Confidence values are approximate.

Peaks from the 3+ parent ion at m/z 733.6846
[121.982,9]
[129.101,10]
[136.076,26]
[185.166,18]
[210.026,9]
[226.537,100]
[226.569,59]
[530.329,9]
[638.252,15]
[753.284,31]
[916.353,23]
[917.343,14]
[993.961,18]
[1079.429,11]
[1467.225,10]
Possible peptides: {"LVPPVKDSLGNYYDC[Carbamidomethyl]DSTR": "very likely"}
Calculated monoisotopic mass: 2198.0314 Da
Precursor error: +0.3 ppm
Backbone bonds with an ion: 5 of 18
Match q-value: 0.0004
Protein match: Vacuolar protein sorting/targeting protein 10 (FOMPIDRAFT_101305, S8F7V6)
Fragment assignments:
Imm-Y: 136.076
a2: 185.166
y5: 638.252
y6: 753.284
y7: 916.353
y17++: 993.961
y8: 1079.429

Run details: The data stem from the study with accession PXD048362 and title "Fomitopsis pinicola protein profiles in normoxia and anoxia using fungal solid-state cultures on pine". Organism(s): Fomitopsis pinicola. Proteolysis: trypsin. MS instrument: Orbitrap Exploris 480.